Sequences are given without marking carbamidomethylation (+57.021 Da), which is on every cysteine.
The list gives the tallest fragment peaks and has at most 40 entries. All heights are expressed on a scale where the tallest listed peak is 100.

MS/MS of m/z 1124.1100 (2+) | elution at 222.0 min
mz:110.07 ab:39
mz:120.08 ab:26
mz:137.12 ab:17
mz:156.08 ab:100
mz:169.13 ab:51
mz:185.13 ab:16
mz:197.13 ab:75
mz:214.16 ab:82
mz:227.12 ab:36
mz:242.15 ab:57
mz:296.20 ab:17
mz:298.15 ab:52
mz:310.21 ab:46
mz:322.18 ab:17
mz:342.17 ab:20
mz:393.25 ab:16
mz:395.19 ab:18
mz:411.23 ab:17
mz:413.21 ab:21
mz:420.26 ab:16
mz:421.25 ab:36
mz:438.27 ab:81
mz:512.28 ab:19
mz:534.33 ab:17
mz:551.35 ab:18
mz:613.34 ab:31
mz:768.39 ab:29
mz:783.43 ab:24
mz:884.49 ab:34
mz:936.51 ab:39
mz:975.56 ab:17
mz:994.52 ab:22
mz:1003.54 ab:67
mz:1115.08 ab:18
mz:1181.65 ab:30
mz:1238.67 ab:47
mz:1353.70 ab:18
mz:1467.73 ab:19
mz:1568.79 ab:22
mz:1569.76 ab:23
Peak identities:
110.07 → imm H
156.08 → y1
169.13 → int PV-CO
185.13 → int IA
197.13 → int PV
214.16 → a2
227.12 → y2
242.15 → b2
298.15 → y3
310.21 → int IPV
322.18 → b3-NH3
411.23 → y4
420.26 → b4-H2O
421.25 → b4-NH3
438.27 → b4
512.28 → y5
534.33 → b5-NH3
551.35 → b5
613.34 → y6
783.43 → y8
884.49 → y9
994.52 → y20-H2O++
1003.54 → y20++
1115.08 → precursor-H2O++
1181.65 → y12
1238.67 → y13
1353.70 → y14
1467.73 → y15
1568.79 → y16
Match: QIPVLQTNN(+0.98)GPSLTGLTTIAAH
Reliability: almost certain
Chemical formula: C98H163N27O33
Intensity explained: 82%
Bonds covered: 16 of 21
Organism: Homo sapiens
Precursor neutral mass: 2246.205 Da
Order not fixed by the main ion series: Q1-I2, P3-V4, P11-L13, G15-L16

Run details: Organism: Homo sapiens. Experimental condition: material: formalin-fixed paraffin-embedded tumor tissue; clinical group: diffuse large B-cell lymphoma; mixed: patient tumor and super-SILAC cell line standard; extract: tryptic peptides, strong anion exchange fractionation. Fragmentation was carried out by HCD.